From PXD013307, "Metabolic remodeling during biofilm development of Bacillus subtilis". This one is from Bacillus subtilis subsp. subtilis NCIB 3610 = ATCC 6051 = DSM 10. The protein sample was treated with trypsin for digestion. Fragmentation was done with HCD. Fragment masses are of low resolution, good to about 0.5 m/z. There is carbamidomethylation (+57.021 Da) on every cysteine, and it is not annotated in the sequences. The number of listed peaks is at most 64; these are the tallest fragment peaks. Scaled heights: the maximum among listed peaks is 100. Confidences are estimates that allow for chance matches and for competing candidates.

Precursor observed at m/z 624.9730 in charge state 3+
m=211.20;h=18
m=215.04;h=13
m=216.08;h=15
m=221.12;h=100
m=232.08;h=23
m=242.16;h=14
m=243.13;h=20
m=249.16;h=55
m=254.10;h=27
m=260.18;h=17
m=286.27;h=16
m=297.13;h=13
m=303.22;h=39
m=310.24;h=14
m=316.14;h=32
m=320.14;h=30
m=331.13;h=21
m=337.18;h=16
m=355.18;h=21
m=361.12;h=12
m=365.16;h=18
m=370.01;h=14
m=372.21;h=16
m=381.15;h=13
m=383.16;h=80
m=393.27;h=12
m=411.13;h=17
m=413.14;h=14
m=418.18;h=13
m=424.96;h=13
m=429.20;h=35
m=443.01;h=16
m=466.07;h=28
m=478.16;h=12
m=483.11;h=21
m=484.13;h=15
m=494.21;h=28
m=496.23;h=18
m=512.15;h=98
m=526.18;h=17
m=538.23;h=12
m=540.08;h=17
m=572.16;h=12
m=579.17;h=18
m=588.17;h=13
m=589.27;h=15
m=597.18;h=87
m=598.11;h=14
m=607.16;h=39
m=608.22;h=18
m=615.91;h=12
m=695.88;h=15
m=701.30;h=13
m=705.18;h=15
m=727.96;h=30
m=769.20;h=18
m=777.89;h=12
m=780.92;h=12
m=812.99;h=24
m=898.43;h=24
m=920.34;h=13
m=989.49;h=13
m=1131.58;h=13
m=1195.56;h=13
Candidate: TFAVCVTMDM(+15.99)LGLDKR (0.70); alternatively TFAVCVTM(+15.99)DMLGLDKR (0.25)
Too few site-determining ions to place the modification firmly.
Source protein: Pulcherriminic acid synthase (cypX, O34926); Protein positions: 134-149; Taxon: Bacillus subtilis
Matched peaks (first sequence): 303.22 [y2] | 418.18 [y3] | 588.17 [y5] | 701.30 [y6] | 424.96 [y7(2+)] | 1195.56 [y10] | 727.96 [y12(2+)] | 812.99 [y14(2+)] | 249.16 [b2] | 320.14 [b3] | 579.17 [b5] | 221.12 [a2]